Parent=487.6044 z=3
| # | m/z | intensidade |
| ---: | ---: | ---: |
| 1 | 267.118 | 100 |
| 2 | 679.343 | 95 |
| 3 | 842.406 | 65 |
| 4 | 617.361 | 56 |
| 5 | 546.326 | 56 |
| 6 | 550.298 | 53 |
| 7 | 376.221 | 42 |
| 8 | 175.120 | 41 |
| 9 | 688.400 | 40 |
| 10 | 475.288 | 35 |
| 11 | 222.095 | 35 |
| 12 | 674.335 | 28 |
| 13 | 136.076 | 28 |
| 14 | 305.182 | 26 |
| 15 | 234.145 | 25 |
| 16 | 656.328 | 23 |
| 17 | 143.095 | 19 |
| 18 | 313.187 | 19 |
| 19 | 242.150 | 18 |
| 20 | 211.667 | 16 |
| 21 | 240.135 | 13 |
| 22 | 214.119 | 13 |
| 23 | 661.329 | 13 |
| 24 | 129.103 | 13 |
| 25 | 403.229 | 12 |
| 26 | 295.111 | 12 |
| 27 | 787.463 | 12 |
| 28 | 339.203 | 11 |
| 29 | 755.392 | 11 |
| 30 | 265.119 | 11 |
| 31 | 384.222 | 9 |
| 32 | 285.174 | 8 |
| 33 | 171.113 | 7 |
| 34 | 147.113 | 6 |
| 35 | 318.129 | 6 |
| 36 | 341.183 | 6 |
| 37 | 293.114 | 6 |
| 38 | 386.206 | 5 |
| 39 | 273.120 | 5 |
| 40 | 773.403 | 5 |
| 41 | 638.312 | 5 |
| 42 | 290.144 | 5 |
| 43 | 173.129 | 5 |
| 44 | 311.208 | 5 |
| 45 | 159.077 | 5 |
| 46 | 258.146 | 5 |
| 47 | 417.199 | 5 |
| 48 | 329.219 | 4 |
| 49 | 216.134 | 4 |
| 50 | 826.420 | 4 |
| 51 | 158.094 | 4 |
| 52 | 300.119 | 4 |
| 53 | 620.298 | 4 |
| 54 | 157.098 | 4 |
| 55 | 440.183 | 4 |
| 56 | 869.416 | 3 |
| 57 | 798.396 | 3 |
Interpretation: VGTVTTDVAAAVAASK (0.99)
Modified residues: none | Backbone bonds with an ion: 11 of 15 | Source protein: Large ribosomal subunit protein uL1 (rplA, Q57CP5) | Residues: 142-157 | Species: Brucella abortus | Neutral mass: 1459.791 Da | Residues the ladder does not order: V1-G2, V4-D7
Annotation:
y7: 617.361
y6: 546.326
y4: 376.221
y8: 688.400
y5: 475.288
b7: 674.335
y3: 305.182
y2: 234.145
b7-H2O: 656.328
internal VAAA: 313.187
internal VAA: 242.150
b3-H2O: 240.135
internal AAA: 214.119
a2: 129.103
y9: 787.463
b4-H2O: 339.203
b8-H2O: 755.392
y1: 147.113
internal TTD: 318.129
b8: 773.403
b3: 258.146
internal VTTD: 417.199
y2-H2O: 216.134
internal TTD-H2O: 300.119
b2: 157.098
Probably co-isolated: MYEFLDR [z=2] - y1 175.120, y2 290.144, b2 295.111, y3 403.229, y4 550.298, y5 679.343, y6 842.406

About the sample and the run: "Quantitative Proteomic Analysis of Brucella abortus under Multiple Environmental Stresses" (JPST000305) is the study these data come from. Organism(s): Brucella abortus. Experimental condition: strain: 104-M; material: cells. Digestion of the proteins employed trypsin. Note that the instrument was Q Exactive.